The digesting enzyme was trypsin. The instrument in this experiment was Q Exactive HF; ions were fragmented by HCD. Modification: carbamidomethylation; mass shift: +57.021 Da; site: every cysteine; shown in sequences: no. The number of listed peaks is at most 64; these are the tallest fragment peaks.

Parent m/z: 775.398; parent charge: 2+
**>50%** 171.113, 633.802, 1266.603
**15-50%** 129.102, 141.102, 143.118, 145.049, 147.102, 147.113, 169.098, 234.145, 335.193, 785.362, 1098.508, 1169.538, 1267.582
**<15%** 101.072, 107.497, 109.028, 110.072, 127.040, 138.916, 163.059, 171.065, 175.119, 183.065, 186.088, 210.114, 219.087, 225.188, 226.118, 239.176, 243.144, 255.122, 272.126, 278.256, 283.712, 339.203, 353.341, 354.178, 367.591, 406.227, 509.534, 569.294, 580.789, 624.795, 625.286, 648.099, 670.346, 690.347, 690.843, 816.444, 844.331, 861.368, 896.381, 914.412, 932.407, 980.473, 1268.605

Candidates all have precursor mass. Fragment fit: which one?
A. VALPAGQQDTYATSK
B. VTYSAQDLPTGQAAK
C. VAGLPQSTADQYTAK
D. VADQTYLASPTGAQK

A.

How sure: high, 99%
Fragment assignments:
mz,ion
101.072,immonium Q
129.102,y1-H2O
141.102,internal PA-CO
143.118,a2
147.113,y1
169.098,internal PA
171.113,b2
186.088,internal GQ
226.118,internal PAG
234.145,y2
335.193,y3
339.203,internal LPAG
354.178,internal PAGQ
406.227,y4
569.294,y5
624.795,y12-H2O^2
625.286,y12-NH3^2
633.802,y12^2
670.346,y6
690.347,y13^2
690.843,y13^2 13C
785.362,y7
1098.508,y10
1169.538,y11
1266.603,y12